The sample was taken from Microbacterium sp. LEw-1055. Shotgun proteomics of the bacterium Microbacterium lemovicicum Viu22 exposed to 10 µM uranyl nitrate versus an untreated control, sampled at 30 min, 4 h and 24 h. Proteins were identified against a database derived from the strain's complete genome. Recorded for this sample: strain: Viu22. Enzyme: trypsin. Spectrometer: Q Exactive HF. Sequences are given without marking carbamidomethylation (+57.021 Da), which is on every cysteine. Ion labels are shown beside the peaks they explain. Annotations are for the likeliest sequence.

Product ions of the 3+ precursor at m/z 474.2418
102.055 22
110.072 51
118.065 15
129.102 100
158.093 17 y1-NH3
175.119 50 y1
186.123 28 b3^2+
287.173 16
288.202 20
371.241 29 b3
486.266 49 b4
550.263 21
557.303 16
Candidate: TRLDSADKPFDR (likely)